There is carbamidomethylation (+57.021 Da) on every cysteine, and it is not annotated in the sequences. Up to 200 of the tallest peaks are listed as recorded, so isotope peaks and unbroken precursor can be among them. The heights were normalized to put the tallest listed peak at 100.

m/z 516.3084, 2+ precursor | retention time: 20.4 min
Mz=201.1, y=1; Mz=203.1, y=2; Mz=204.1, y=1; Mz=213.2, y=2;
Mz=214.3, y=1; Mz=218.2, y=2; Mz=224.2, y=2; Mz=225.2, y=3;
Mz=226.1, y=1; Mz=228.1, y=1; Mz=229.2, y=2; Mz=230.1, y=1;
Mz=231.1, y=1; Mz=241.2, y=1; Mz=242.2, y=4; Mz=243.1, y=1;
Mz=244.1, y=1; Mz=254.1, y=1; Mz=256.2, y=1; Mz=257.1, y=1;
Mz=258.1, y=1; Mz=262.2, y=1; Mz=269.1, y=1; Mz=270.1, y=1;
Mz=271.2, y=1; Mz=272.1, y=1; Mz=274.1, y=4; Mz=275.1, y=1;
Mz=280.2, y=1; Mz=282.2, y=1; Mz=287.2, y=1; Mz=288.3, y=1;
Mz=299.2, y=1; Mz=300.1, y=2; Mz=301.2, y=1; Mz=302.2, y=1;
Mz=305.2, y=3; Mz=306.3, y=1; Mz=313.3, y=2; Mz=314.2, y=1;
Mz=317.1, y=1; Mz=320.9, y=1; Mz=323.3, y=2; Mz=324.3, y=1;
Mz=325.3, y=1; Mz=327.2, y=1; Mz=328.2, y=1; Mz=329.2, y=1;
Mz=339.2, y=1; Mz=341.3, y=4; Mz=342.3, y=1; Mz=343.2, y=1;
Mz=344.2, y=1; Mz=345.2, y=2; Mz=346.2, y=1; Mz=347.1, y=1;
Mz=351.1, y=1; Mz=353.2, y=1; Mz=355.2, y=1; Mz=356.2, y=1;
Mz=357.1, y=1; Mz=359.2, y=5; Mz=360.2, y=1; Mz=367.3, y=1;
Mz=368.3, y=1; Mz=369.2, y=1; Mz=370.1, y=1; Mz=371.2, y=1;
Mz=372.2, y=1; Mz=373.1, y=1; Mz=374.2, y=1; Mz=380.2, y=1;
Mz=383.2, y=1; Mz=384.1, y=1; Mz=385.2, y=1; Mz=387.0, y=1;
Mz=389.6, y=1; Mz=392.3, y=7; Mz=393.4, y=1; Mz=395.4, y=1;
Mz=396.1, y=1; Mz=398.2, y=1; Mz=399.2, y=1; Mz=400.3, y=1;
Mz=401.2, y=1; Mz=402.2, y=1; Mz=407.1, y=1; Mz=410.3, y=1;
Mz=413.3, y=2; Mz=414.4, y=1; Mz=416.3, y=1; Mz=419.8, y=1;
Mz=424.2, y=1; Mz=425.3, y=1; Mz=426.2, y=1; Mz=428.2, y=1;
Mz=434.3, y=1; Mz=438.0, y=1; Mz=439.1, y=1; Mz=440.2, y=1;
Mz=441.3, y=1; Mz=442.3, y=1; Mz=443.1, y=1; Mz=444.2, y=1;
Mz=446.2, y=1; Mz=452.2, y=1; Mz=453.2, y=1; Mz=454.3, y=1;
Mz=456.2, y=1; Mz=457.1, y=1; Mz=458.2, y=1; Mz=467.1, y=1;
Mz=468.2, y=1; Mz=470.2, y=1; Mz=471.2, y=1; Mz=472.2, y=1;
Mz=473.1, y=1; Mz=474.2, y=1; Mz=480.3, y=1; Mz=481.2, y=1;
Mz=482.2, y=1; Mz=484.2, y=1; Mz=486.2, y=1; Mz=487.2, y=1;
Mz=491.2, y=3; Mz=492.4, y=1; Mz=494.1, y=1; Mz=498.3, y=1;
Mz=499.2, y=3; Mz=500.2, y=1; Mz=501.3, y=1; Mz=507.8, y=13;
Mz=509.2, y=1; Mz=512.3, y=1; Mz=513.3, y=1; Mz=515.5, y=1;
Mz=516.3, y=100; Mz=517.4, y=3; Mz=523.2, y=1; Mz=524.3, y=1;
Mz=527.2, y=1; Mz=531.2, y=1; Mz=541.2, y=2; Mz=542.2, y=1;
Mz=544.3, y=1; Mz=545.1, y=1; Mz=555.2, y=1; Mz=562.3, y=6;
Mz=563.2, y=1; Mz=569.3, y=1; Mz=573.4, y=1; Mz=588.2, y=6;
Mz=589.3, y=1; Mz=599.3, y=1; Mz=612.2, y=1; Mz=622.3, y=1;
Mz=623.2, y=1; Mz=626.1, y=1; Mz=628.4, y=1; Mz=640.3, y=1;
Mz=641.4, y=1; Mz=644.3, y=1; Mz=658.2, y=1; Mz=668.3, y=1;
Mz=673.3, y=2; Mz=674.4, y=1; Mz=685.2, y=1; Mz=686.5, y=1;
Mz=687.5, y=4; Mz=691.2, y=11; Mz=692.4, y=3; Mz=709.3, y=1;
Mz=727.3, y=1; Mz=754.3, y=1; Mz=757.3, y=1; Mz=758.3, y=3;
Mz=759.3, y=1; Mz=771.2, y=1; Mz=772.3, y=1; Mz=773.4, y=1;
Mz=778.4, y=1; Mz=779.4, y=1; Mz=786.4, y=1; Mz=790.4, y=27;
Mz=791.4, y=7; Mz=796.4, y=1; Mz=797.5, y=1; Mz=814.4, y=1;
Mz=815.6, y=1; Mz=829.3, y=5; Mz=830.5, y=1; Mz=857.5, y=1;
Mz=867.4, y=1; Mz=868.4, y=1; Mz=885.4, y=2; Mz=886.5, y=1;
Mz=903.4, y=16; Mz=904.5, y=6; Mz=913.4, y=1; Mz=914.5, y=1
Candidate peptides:
  KLVEAVSSAK | confident
Elemental formula: C45H82N12O15
Mass error: -0.0 ppm
Intensity explained: 36%
Protein match: Acetolactate synthase large subunit (ilvB, P37251)
Protein's organism: Bacillus subtilis
Observed mass: 1030.602 Da
Order not fixed by the main ion series: A9-K10
Matched peaks:
  790.4 y8
  903.4 y9
  691.2 y7
  791.4 y8 M+1
  392.3 y4
  562.3 y6
  904.5 y9 M+1
  242.2 b2
  341.3 b3
  225.2 b2-NH3
  491.2 y5
  692.4 y7 M+1
  305.2 y3
  224.2 b2-H2O
  323.3 b3-H2O
  218.2 y2
  313.3 a3
  541.2 b5
  673.3 y7-H2O
  640.3 b6
  772.3 y8-H2O
  201.1 y2-NH3
  563.2 y6 M+1
  470.2 b4
  814.4 b8
  492.4 y5 M+1
  474.2 y5-NH3
  393.4 y4 M+1
  867.4 b9-H2O
  374.2 y4-H2O
  796.4 b8-H2O
  524.3 b5-NH3
  471.2 b4 M+1
  868.4 b9-H2O M+1
  641.4 b6 M+1
  542.2 b5 M+1
  773.4 y8-H2O M+1
  797.5 b8-H2O M+1
  674.4 y7-H2O M+1

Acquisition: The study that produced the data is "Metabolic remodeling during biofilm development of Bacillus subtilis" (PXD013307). Biological source: Bacillus subtilis subsp. subtilis NCIB 3610 = ATCC 6051 = DSM 10. The sample: strain: NCIB 3610; material: pellicle biofilm cells; time: 28 h. Digestion of the proteins employed trypsin. Ions fragmented via HCD. Low-resolution MS/MS; allow 0.5 m/z on fragment masses.